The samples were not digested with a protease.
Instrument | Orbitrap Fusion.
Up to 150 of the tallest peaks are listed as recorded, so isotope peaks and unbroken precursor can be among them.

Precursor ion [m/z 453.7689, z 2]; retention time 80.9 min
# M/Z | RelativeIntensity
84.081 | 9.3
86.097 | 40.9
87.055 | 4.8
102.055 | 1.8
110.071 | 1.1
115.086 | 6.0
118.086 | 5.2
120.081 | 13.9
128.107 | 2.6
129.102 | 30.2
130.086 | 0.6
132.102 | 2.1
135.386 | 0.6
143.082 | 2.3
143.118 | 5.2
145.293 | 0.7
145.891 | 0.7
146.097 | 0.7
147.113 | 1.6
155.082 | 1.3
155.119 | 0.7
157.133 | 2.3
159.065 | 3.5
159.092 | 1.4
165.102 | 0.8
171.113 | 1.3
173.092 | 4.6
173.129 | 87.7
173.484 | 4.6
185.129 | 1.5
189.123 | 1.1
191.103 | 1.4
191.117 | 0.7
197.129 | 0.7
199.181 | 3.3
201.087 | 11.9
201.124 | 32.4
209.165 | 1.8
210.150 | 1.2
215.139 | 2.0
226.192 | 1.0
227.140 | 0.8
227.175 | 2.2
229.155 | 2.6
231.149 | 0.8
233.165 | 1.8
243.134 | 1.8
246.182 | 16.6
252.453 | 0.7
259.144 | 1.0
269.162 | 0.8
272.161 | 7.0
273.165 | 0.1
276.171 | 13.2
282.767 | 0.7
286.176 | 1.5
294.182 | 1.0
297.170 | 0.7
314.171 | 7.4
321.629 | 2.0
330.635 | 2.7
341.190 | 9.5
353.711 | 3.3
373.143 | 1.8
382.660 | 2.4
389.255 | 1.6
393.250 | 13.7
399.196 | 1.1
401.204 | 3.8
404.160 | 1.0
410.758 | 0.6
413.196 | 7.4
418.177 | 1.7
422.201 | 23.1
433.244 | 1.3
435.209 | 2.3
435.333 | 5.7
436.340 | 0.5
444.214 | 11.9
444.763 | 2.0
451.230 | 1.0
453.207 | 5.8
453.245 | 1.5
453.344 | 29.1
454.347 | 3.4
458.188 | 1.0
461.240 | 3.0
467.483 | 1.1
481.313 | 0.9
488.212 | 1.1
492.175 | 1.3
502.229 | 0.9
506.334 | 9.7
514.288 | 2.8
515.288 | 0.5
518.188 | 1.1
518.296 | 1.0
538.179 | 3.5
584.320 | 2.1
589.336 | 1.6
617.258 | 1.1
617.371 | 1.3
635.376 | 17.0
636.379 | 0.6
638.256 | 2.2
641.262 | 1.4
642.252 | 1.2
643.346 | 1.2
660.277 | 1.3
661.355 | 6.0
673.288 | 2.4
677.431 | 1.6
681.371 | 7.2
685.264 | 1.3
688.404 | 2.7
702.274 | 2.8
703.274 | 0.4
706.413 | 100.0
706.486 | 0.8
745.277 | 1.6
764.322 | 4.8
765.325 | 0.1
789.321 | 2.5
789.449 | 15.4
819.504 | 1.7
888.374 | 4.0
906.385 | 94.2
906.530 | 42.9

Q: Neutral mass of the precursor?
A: 905.523 Da, found by subtracting 1.00728 from the m/z and multiplying the difference by 2.

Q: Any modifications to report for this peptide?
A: Modifications to report: none.

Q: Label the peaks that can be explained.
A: immonium K-17 84.08; immonium L/I 86.10; immonium E 102.06; y1 118.09; immonium F 120.08; internal-LA-28 157.13; internal-AE-28 173.09; a2 173.13; internal-LA 185.13; internal-AE 201.09; b2 201.12; internal-EI-28 215.14; y2-17 229.16; internal-EI 243.13; y2 246.18; b3 272.16; b3 M+1 273.17; internal-FK 276.17; internal-LAE 314.17; y6^2 353.71; internal-IFK 389.26; y3 393.25; b4 401.20; p-18^2 444.76; internal-AEIF 461.24; y4 506.33; b5 514.29; b5 M+1 515.29; internal-EIFK 518.30; y5-18 617.37; y5 635.38; y5 M+1 636.38; b6-18 643.35; b6 661.36; y6-18 688.40; y6 706.41; b7 789.45; y7 819.50; p 906.53

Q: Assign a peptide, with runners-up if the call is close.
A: SLAEIFKV (prob. 99%)

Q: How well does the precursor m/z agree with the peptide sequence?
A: The computed m/z is 453.7684; the error is therefore +1.1 ppm.